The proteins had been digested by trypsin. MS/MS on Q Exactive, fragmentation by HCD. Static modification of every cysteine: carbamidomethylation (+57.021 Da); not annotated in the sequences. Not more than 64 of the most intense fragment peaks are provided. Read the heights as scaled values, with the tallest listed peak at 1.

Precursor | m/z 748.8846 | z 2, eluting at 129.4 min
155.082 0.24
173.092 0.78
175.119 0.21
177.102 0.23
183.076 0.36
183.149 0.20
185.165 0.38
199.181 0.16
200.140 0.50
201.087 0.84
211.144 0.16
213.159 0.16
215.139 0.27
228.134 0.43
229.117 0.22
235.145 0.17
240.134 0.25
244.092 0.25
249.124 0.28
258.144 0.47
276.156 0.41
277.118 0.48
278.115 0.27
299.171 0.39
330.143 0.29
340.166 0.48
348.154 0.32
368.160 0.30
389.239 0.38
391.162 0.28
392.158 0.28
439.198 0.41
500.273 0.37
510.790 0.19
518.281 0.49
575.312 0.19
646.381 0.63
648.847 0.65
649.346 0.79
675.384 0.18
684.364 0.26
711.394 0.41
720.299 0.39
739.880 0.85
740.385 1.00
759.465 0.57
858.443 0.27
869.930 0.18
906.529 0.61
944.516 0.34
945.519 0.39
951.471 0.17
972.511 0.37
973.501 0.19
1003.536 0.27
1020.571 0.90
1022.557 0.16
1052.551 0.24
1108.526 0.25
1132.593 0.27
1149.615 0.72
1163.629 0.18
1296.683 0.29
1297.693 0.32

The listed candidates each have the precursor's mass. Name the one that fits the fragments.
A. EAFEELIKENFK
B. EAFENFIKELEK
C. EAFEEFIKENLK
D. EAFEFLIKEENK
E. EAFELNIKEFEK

Result: B, EAFENFIKELEK.

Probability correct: 99%
Annotated peaks: 173.09 (a2), 183.08 (b2-H2O), 201.09 (b2), 244.09 (int EN), 249.12 (int FE-CO), 258.14 (y2-H2O), 276.16 (y2), 277.12 (int FE), 330.14 (b3-H2O), 348.15 (b3), 389.24 (y3), 391.16 (int FEN), 500.27 (y4-H2O), 510.79 (y8^2), 518.28 (y4), 575.31 (y9^2), 646.38 (y5), 648.85 (y10^2), 649.35 (y10^2+i), 684.36 (y11^2), 720.30 (b6-H2O), 739.88 (precursor-H2O^2), 740.39 (precursor-H2O^2+i), 759.47 (y6), 906.53 (y7), 1003.54 (y8-NH3), 1020.57 (y8), 1108.53 (b9), 1132.59 (y9-NH3), 1149.62 (y9), 1296.68 (y10), 1297.69 (y10+i)